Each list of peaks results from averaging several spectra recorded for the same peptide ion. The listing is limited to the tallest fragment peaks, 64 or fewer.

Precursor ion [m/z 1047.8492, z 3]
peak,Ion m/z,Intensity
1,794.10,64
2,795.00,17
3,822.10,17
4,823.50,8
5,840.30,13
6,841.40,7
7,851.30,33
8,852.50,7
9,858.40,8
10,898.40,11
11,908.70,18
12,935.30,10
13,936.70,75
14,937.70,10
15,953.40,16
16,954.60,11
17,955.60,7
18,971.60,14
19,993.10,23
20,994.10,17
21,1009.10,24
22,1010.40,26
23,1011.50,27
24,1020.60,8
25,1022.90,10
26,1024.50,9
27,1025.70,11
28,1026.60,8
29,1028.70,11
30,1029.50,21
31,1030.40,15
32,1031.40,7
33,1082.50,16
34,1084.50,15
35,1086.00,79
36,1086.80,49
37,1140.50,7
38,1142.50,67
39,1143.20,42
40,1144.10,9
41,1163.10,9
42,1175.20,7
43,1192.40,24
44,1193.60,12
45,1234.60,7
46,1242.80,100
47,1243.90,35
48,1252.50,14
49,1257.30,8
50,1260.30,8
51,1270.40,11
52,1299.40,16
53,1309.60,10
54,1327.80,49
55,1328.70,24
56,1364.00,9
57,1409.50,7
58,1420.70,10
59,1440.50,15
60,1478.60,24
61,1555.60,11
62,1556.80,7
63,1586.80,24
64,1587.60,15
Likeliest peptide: SVDDAGITVIGELGLDPGLDHM[Oxidation]LAMETIDK (50%); alternatively SVDDAGITVIGELGLDPGLDHMLAM[Oxidation]ETIDK (40%)
Fragment ions, assuming the first:
y(23)^2: 1242.80
y(20)^2: 1086.00
y(17)^2: 936.70
y(21)^2: 1142.50
y(14)^2: 794.10
y(25)^2 or b(14): 1327.80
y(15)^2: 851.30
y(28)^2: 1478.60
y(14): 1586.80
y(22)^2: 1192.40
y(18)^2: 993.10
b(10)-18: 953.40
y(24)^2: 1299.40
b(10): 971.60
b(16): 1555.60
b(10)-18 M+1: 954.60
b(11): 1028.70
b(14)-18: 1309.60
y(27)^2: 1420.70
b(25)-18^2: 1260.30
b(9): 858.40

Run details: Source species: Rattus norvegicus. Acquired with CID fragmentation. The fragment scans are low resolution (about ±0.5 m/z).